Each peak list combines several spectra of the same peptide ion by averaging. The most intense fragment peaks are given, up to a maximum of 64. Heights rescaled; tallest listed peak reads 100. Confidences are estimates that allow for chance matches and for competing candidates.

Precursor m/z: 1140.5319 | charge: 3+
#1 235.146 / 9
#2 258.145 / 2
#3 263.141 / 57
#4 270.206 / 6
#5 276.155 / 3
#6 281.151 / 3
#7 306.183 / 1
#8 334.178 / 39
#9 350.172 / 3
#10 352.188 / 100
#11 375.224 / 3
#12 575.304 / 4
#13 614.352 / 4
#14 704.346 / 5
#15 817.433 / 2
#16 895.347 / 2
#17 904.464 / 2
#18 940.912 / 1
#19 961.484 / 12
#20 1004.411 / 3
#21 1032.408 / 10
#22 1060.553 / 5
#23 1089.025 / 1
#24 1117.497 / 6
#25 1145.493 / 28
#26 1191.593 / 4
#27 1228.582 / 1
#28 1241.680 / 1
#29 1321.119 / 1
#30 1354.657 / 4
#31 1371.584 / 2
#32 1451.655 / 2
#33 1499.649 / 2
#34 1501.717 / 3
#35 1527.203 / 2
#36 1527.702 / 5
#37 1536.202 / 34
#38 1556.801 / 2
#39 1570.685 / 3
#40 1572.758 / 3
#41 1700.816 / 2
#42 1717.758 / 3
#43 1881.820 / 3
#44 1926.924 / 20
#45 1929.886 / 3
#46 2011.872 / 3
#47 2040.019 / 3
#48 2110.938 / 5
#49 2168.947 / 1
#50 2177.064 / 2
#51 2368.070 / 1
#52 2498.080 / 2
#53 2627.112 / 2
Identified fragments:
- y2 +EK, 276.155
- y3 +V, 375.224
- y5 +EA, 575.304
- y6 +E, 704.346
- y7 +I, 817.433
- y8 +S, 904.464
- y9 +G, 961.484
- y10 +V, 1060.553
- y11 +M, 1191.593
- y12 +Y, 1354.657
- y13 +F, 1501.717
- y14 +A, 1572.758
- y15 +Q, 1700.816
- y17 +PE, 1926.924
- y18 +L, 2040.019
- y19 +H, 2177.064
- y19²⁺, 1089.025
- y23²⁺, 1321.119
- y2-H2O, 258.145
Candidates, best first:
#1 GFKGIM[Oxidation]EGEYDHLPEQAFYMVGSIEEAVEK	99%
Formula: C153H227N35O50S2; Calculated mass: 3418.5737 Da; Matched intensity: 19%; Bonds covered: 17 of 29; Protein match: ATP synthase subunit beta (atpD, P0ABB4); Protein positions: 427-456; Residues the ladder does not order: G1-E7, G8-D11, P14-E15, E26-A27, E29-K30

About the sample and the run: Sample from Escherichia coli. Fragmentation by HCD.